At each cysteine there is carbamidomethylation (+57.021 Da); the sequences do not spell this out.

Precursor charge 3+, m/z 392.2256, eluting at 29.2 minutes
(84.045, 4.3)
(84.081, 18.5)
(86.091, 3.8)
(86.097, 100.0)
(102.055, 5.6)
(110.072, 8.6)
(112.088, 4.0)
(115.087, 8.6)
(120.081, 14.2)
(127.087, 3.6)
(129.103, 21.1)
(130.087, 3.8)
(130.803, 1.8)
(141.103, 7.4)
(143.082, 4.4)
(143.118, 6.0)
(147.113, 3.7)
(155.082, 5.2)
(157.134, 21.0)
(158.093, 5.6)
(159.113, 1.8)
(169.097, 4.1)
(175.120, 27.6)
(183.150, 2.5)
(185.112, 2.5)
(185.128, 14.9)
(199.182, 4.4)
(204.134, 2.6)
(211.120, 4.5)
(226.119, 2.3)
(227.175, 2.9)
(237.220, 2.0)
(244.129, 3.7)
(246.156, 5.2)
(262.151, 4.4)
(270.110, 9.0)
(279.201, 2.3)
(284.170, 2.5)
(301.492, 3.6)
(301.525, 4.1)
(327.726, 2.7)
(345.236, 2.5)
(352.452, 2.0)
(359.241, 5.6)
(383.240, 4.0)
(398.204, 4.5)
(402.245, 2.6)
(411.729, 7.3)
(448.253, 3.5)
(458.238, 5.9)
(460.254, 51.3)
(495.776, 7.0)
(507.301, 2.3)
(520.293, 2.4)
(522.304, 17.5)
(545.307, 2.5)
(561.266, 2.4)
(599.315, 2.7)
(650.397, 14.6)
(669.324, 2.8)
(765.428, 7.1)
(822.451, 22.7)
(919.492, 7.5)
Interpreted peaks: immonium L/I at 86.097 | y8²⁺ at 460.254 | y1 at 175.120 | y7 at 822.451 | a2 at 157.134 | immonium K-NH3 at 84.081 | y4 at 522.304 | b2 at 185.128 | y5 at 650.397 | internal PGD at 270.110 | internal AA-CO at 115.087 | y8 at 919.492 | internal AP-CO at 141.103 | y7²⁺ at 411.729 | y6 at 765.428 | y9²⁺ at 495.776 | y3 at 359.241 | y1-NH3 at 158.093 | internal PG at 155.082 | y2 at 246.156 | internal PGDK at 398.204 | internal AA at 143.082 | internal AP at 169.097 | immonium R-NH3 at 112.088 | internal DK at 244.129 | internal PG-CO at 127.087 | internal PGDKY at 561.266 | internal APG at 226.119
Suggested sequence: IAAPGDKYLAR (99%)
Modified residues: none; Calculated monoisotopic mass: 1173.6506 Da; Precursor error: +3.7 ppm; Cleavages seen: 9 of 10; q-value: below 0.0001; Protein match: PQQ-binding-like beta-propeller repeat protein (OGH68_14535, A0ABY6I6F1); Residues: 447-457; Protein's organism: Streptomyces peucetius; Measured neutral mass: 1173.655 Da; Order taken from the database: I1-A2

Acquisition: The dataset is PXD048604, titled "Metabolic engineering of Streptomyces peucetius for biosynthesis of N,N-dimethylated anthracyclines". The sample originates from Streptomyces peucetius subsp. caesius. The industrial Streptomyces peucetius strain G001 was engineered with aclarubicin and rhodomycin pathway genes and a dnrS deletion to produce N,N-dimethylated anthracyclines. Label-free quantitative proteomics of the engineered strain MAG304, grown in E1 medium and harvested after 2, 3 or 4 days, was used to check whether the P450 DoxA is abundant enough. enzyme=trypsin. These are HCD spectra acquired on Q Exactive HF.